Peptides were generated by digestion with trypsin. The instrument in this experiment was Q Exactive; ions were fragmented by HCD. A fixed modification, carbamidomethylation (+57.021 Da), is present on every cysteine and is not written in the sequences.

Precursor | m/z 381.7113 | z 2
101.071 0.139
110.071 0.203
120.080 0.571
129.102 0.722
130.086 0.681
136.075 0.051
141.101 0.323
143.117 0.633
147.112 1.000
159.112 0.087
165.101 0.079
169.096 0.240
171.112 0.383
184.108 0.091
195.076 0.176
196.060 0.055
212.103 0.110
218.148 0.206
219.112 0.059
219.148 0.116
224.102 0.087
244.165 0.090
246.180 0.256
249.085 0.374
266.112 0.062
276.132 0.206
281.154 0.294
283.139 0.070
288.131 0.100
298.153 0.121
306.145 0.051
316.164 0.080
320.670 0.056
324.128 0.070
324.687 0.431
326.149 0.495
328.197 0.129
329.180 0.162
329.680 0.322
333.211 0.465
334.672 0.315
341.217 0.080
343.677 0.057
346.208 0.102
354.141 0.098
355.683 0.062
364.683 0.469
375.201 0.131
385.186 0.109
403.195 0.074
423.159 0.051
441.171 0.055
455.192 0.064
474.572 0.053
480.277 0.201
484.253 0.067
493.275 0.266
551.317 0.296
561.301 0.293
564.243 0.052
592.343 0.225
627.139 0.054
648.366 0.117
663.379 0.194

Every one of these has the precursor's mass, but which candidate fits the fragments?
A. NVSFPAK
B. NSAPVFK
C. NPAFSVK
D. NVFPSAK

C

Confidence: 99%
Peaks accounted for:
- y1, 147.112
- y2, 246.180
- y3, 333.211
- y4, 480.277
- y5, 551.317
- y6, 648.366
- y6^2, 324.687
- b2, 212.103
- b3, 283.139
- y1-H2O, 129.102
- y1-NH3, 130.086
- b2-NH3, 195.076
- b3-NH3, 266.112
- a2, 184.108
- int. AFS-H2O, 288.131
- int. AFS, 306.145
- int. PAF, 316.164
- int. PAFS, 403.195
- imm(F), 120.080